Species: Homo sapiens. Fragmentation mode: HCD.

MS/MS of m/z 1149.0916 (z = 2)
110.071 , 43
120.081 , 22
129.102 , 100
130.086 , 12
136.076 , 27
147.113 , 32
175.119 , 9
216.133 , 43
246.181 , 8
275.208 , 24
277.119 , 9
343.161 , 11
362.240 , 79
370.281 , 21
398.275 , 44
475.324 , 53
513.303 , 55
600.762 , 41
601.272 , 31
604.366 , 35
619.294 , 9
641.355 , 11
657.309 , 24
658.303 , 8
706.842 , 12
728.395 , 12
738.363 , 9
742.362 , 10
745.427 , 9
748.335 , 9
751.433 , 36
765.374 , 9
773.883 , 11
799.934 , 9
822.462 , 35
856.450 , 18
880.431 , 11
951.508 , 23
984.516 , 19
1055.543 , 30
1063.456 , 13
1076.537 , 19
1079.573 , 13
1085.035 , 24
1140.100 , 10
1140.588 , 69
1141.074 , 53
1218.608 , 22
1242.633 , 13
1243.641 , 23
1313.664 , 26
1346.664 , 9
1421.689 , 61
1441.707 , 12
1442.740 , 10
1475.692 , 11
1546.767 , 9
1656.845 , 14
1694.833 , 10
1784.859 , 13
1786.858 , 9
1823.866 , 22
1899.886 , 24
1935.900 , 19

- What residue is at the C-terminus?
  Residue: lysine (K).

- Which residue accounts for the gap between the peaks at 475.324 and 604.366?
  Subtraction gives 129.042, which matches the residue mass of glutamate (E) (129.043).

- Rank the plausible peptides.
  1. KGIVDQSQQAYQEAFEISKK (firm, 99%)

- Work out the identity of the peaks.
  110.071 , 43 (unassigned)
120.081 , 22 (imm(F))
129.102 , 100 (y1-H2O+)
130.086 , 12 (y1-NH3+)
136.076 , 27 (imm(Y))
147.113 , 32 (y1+)
175.119 , 9 (unassigned)
216.133 , 43 (int. SK)
246.181 , 8 (unassigned)
275.208 , 24 (y2+)
277.119 , 9 (int. FE)
343.161 , 11 (int. VDQ)
362.240 , 79 (y3+)
370.281 , 21 (a4+)
398.275 , 44 (b4+)
475.324 , 53 (y4+)
513.303 , 55 (b5+)
600.762 , 41 (unassigned)
601.272 , 31 (unassigned)
604.366 , 35 (y5+)
619.294 , 9 (unassigned)
641.355 , 11 (b6+)
657.309 , 24 (unassigned)
658.303 , 8 (unassigned)
706.842 , 12 (unassigned)
728.395 , 12 (b7+)
738.363 , 9 (b13++)
742.362 , 10 (unassigned)
745.427 , 9 (unassigned)
748.335 , 9 (unassigned)
751.433 , 36 (y6+)
765.374 , 9 (b14-NH3++)
773.883 , 11 (b14++)
799.934 , 9 (unassigned)
822.462 , 35 (y7+)
856.450 , 18 (b8+)
880.431 , 11 (unassigned)
951.508 , 23 (y8+)
984.516 , 19 (b9+)
1055.543 , 30 (b10+)
1063.456 , 13 (unassigned)
1076.537 , 19 (y19-NH3++)
1079.573 , 13 (y9+)
1085.035 , 24 (y19++)
1140.100 , 10 (p-H2O++)
1140.588 , 69 (p-NH3++)
1141.074 , 53 (unassigned)
1218.608 , 22 (b11+)
1242.633 , 13 (y10+)
1243.641 , 23 (unassigned)
1313.664 , 26 (y11+)
1346.664 , 9 (b12+)
1421.689 , 61 (unassigned)
1441.707 , 12 (y12+)
1442.740 , 10 (unassigned)
1475.692 , 11 (b13+)
1546.767 , 9 (b14+)
1656.845 , 14 (y14+)
1694.833 , 10 (unassigned)
1784.859 , 13 (y15+)
1786.858 , 9 (unassigned)
1823.866 , 22 (unassigned)
1899.886 , 24 (y16+)
1935.900 , 19 (unassigned)

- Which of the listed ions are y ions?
  y1, y2, y3, y4, y5, y6, y7, y8, y9, y10, y11, y12, y14, y15, y16 and y19.